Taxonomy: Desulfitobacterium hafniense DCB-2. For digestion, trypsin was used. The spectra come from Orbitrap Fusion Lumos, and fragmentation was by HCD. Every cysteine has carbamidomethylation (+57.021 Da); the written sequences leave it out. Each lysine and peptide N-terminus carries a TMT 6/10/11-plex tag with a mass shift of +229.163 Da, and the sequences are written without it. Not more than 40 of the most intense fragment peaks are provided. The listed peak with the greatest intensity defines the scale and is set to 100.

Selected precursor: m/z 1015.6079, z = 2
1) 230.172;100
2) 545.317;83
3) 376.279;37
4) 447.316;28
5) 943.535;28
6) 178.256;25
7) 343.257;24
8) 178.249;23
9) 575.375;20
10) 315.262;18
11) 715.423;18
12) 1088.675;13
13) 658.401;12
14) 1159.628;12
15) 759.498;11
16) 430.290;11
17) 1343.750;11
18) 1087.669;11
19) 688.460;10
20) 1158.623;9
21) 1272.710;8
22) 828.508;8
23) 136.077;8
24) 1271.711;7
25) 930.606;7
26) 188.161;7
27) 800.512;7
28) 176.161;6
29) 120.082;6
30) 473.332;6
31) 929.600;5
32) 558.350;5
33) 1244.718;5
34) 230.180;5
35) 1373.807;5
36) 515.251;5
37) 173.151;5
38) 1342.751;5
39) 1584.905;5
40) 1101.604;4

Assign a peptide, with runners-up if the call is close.
LSDIGLDASGLALQAK
How sure: almost certain, 99%

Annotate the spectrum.
whole tag 230.172, a(1) 315.262, b(1) 343.257, y(1) 376.279, b(2) 430.290, y(2) 447.316, b(3) 545.317, y(3)-17 558.350, y(3) 575.375, b(4) 658.401, y(4) 688.460, b(5) 715.423, y(5) 759.498, a(6) 800.512, b(6) 828.508, y(7) 929.600, b(7) 943.535, y(9) 1087.669, y(9)+i 1088.675, b(9) 1101.604, b(10) 1158.623, b(10)+i 1159.628, b(11) 1271.711, b(11)+i 1272.710, b(12) 1342.751

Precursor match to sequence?
Computed m/z 1015.5985, giving +9.2 ppm error.

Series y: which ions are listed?
y1, y2, y3, y4, y5, y7 and y9.

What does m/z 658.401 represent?
The annotation at m/z 658.401 is b(4), which stands for the first 4 residues (LSDI), charge 1+.

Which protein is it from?
Electron transfer flavoprotein subunit beta (Dhaf_2862, B8FXG6), residues 204 to 219.